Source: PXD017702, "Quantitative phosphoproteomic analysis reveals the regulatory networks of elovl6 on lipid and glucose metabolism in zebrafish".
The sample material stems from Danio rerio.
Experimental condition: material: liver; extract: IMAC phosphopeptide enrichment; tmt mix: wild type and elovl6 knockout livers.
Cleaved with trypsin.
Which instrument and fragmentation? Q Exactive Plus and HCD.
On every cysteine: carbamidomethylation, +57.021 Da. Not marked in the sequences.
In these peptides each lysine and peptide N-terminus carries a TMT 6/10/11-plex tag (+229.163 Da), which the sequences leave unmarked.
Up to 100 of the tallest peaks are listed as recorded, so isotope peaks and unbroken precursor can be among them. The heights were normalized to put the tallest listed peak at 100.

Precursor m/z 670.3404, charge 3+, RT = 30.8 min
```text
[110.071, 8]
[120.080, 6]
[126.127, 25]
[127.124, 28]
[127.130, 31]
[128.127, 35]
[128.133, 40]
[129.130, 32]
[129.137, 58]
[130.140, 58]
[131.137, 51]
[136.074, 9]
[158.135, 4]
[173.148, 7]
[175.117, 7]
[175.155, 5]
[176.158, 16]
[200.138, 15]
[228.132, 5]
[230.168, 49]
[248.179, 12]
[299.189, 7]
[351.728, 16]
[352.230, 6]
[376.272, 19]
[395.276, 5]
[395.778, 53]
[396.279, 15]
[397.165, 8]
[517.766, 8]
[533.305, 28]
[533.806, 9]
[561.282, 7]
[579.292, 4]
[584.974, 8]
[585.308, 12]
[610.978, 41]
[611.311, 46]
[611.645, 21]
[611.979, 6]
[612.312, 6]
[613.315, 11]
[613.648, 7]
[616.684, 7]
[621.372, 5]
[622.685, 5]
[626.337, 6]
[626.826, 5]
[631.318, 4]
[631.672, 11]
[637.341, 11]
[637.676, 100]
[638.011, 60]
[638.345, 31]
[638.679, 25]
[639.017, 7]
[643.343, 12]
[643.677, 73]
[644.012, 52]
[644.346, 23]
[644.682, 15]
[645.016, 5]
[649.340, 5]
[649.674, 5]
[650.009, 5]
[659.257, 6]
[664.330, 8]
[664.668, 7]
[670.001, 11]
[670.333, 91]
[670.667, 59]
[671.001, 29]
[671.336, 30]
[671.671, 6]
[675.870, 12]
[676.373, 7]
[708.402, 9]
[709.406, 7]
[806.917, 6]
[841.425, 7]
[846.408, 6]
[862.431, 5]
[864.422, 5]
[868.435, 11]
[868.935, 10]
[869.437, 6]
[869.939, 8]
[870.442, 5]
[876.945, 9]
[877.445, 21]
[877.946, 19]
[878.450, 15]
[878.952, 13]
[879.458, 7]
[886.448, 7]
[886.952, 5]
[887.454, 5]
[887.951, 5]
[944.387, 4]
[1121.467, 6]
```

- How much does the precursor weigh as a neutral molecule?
  2007.999 Da, calculated as (m/z − 1.00728) × 3.

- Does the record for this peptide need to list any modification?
  Yes, the peptide is modified: phosphorylation on S1.

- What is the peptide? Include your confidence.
  S(ph)FDVADCDGKK (very high)

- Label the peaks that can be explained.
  {"120.080": "imm. F", "126.127": "reporter ion", "127.124": "reporter ion", "127.130": "reporter ion", "128.127": "reporter ion", "128.133": "reporter ion", "129.130": "reporter ion", "129.137": "reporter ion", "130.140": "reporter ion", "131.137": "reporter ion", "230.168": "tag ion", "376.272": "y1", "395.778": "y3^2+", "396.279": "y3^2+ 13C", "397.165": "b1", "533.305": "y5^2+", "533.806": "y5^2+ 13C", "561.282": "b3-H3PO4", "626.337": "y7^2+", "637.676": "p-H3PO4^3+", "638.011": "p-H3PO4^3+ 13C", "638.345": "p-H3PO4^3+ 13C2", "638.679": "p-H3PO4^3+ 13C3", "659.257": "b3", "664.330": "p-H2O^3+", "664.668": "p-H2O^3+ 13C", "670.333": "p^3+", "670.667": "p^3+ 13C", "671.001": "p^3+ 13C2", "671.336": "p^3+ 13C3", "675.870": "y8^2+", "676.373": "y8^2+ 13C", "806.917": "y10^2+", "846.408": "b6-H3PO4", "944.387": "b6", "1121.467": "b8-H3PO4"}

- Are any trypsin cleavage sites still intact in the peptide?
  Cleavage was missed after K10, for a total of 1.

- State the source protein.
  TBC1 domain family member 2B isoform X1 (tbc1d2b, A0ACD6B5Q6), residues 22 to 32.